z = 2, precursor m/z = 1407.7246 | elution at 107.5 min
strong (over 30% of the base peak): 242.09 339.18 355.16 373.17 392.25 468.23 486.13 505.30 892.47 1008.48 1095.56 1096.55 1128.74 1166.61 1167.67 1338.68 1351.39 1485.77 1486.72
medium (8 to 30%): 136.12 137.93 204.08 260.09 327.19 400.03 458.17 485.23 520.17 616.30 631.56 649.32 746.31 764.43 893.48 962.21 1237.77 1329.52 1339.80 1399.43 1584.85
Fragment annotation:
m/z 136.12: imm(Y)
m/z 242.09: b3-H2O+
m/z 260.09: b3+
m/z 355.16: b4-H2O+
m/z 373.17: b4+
m/z 392.25: y4+
m/z 458.17: a5+
m/z 468.23: b5-H2O+
m/z 486.13: b5+
m/z 505.30: y5+
m/z 649.32: b6+
m/z 746.31: b7-H2O+
m/z 764.43: b7+
m/z 892.47: b8+
m/z 962.21: y19++
m/z 1008.48: y10+
m/z 1095.56: y11+
m/z 1166.61: y12+
m/z 1167.67: y12+ isotope
m/z 1237.77: y13+
m/z 1329.52: b12+
m/z 1338.68: y14+
m/z 1339.80: y14+ isotope
m/z 1485.77: y15+
m/z 1486.72: y15+ isotope
m/z 1584.85: y16+
Ranked matches: {"SATLLYDQPLQVFTAASSSSELLSGTK": "99%"}
Modifications: none; Molecular formula: C124H200N30O44; Theoretical neutral mass: 2813.4335 Da; Precursor error: +0.4 ppm; Explained intensity: 74%; Cleavages seen: 15 of 26; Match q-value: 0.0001; Protein match: Erbin (Erbin, Q80TH2); Protein positions: 912-938; Taxon: Mus musculus; Measured neutral mass: 2813.435 Da; Residues the ladder does not order: S1-T3, P9-Q11, S18-L22, S24-K27

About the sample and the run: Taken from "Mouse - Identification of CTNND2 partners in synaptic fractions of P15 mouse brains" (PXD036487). Sample species: Mus musculus. Experimental condition: strain: Swiss; material: brain synaptic membrane fraction; time: postnatal day 15. Proteins were digested with trypsin. The spectra come from Orbitrap Fusion, and fragmentation was by HCD. Fragments were measured at unit resolution, so match them within 0.5 m/z.